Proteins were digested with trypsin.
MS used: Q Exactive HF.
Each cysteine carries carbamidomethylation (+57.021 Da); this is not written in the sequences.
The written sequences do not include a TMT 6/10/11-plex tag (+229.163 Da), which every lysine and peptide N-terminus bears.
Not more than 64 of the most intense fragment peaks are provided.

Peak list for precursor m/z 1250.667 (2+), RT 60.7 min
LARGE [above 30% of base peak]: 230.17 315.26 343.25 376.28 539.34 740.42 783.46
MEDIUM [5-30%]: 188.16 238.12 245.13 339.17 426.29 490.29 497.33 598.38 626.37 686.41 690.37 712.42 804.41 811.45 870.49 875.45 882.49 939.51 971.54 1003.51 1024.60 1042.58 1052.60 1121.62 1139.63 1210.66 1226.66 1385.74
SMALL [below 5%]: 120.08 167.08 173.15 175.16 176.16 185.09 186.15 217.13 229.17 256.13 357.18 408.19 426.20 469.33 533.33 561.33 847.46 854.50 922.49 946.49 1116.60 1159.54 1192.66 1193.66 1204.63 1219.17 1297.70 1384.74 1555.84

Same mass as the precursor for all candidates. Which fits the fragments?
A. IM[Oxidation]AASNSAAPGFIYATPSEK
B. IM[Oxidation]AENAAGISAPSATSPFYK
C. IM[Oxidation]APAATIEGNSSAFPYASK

Candidate B. b and y ions that find a matching peak: 4 for A, 19 for B and 4 for C.

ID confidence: 0.98
Interpreted peaks: 376.28 -> y1; 539.34 -> y2; 686.41 -> y3; 783.46 -> y4; 870.49 -> y5; 971.54 -> y6; 1042.58 -> y7; 1226.66 -> y9; 1297.70 -> y10; 1384.74 -> y11; 343.25 -> b1; 490.29 -> b2; 561.33 -> b3; 690.37 -> b4; 804.41 -> b5; 875.45 -> b6; 946.49 -> b7; 1003.51 -> b8; 1116.60 -> b9; 426.29 -> b2-CH4SO; 497.33 -> b3-CH4SO; 626.37 -> b4-CH4SO; 740.42 -> b5-CH4SO; 811.45 -> b6-CH4SO; 882.49 -> b7-CH4SO; 939.51 -> b8-CH4SO; 1052.60 -> b9-CH4SO; 1139.63 -> b10-CH4SO; 1210.66 -> b11-CH4SO; 315.26 -> a1; 533.33 -> a3; 847.46 -> a6; 167.08 -> internal PS-H2O; 185.09 -> internal PS; 217.13 -> internal PF-CO; 238.12 -> internal SAP-H2O; 245.13 -> internal PF; 256.13 -> internal SAP; 357.18 -> internal PSAT; 408.19 -> internal PFY; 120.08 -> F immonium; 230.17 -> cleaved tag; 1385.74 -> y11 iso1